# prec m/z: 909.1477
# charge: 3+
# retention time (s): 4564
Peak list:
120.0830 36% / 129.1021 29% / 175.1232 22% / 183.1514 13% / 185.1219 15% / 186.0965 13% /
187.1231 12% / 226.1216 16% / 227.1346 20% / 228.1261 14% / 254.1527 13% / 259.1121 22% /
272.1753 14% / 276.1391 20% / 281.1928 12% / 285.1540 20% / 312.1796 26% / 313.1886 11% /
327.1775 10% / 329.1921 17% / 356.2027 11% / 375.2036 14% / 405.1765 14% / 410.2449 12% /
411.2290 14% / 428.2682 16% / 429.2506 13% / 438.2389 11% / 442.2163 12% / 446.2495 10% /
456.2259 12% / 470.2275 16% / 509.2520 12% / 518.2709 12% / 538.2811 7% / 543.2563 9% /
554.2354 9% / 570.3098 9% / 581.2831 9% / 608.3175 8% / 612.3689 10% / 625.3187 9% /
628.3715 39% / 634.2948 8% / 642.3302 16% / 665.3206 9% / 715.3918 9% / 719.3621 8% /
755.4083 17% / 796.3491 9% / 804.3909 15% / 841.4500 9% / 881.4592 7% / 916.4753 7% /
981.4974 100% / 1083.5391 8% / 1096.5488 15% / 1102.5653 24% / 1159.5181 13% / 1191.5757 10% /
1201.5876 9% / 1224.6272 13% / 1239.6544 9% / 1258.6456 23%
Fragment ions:
* 120.0830 = imm(F)
* 259.1121 = b2-H2O
* 272.1753 = y2
* 329.1921 = y3
* 405.1765 = b3
* 470.2275 = KDPE internal
* 518.2709 = b4
* 570.3098 = b10-H2O 2+
* 642.3302 = y6
* 755.4083 = y7
* 981.4974 = y9
* 1096.5488 = y10
* 1224.6272 = y11
Top hit: [Acetyl]-SFQLVNALKNTGSVKDPEISPEGPR, 90%
Elemental formula: C119H193N33O40
Calculated monoisotopic mass: 2724.4083 Da
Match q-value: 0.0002
Protein: Adenosine 5'-phosphosulfate reductase (cysH, A0AB72VEB9)
Protein's organism: Corynebacterium glutamicum
Neutral mass: 2724.421 Da

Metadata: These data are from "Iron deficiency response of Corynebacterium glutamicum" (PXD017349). Sample species: Corynebacterium glutamicum ATCC 13032. Conditions of this sample: strain: ATCC 13032; genotype: wild type; material: cells; medium: glucose minimal medium; time: late exponential phase; treatment: regular iron; dose: 36 µM iron. Digested with trypsin. Instrument: TripleTOF 6600.